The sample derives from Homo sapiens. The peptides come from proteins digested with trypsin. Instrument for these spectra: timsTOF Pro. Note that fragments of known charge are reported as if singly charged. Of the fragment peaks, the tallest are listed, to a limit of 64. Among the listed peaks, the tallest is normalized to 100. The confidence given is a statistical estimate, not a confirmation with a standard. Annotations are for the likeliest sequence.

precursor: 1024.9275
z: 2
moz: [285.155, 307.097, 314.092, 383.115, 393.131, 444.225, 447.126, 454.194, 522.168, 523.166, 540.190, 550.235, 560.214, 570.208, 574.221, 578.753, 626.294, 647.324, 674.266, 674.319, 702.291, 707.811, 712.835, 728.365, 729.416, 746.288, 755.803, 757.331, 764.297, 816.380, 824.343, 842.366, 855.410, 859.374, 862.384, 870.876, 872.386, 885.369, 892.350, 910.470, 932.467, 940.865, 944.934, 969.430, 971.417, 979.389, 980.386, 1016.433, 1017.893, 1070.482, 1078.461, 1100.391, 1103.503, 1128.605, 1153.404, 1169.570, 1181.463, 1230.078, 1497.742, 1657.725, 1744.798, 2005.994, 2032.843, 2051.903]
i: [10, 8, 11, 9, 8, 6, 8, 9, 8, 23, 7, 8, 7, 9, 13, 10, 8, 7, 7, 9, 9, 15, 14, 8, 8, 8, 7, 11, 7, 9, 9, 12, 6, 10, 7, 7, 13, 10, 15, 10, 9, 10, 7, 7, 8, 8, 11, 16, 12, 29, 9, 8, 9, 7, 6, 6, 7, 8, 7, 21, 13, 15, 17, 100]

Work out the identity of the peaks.
m/z 393.13: y4
m/z 522.17: y5 +E
m/z 764.30: y7 +EL
m/z 892.35: y8 +Q
m/z 979.39: y9 +S
m/z 1078.46: y10 +V
m/z 626.29: b6
m/z 842.37: b8 +SE
m/z 971.42: b9 +E
m/z 1070.48: b10 +V
m/z 707.81: b13++ +SQE
m/z 872.39: b16++ +LES
m/z 746.29: y7-H2O
m/z 824.34: b8-H2O
m/z 1016.43: parent-NH3++

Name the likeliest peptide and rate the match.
{"IHSNSSSEEVSQELESDDG": "99%"}

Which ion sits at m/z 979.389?
m/z: 979.389 | Ion: y9 | Description: the last 9 residues (SQELESDDG), charge 1+

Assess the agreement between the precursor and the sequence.
The theoretical m/z is 1024.9300, which gives an error of -2.4 ppm.